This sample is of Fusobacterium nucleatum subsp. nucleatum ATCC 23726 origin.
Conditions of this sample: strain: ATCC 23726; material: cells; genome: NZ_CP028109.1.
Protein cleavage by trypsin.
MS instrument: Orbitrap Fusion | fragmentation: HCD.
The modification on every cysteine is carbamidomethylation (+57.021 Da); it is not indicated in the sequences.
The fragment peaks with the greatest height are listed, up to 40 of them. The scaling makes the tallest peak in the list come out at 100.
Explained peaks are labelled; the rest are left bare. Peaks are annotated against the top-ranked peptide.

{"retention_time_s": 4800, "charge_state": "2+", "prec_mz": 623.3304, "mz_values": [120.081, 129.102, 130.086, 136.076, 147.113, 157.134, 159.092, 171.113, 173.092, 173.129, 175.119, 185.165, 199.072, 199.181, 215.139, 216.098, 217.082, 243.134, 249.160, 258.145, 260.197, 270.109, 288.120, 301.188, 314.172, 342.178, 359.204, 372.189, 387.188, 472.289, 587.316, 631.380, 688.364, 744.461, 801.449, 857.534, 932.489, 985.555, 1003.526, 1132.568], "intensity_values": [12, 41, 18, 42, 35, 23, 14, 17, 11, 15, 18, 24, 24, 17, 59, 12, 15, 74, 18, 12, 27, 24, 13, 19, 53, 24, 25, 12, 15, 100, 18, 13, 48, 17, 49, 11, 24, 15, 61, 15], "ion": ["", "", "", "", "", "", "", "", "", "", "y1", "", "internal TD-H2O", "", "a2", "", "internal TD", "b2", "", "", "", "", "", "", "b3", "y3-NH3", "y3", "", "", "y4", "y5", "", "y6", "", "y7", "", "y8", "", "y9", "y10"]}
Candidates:
#1 IEAMLTDLPSR, 99%
Formula: C53H92N14O18S | Error: +2.2 ppm | Matched intensity: 56% | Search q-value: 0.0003 | Protein's organism: Fusobacterium nucleatum | Order taken from the database: P9-S10
Looks chimeric with: LGSEIINSGIIK, 2+, precursor 622.37. Ions: 147.113 [y1], 171.113 [b2], 258.145 [b3], 260.197 [y2], 387.188 [b4], 631.380 [y6], 744.461 [y7]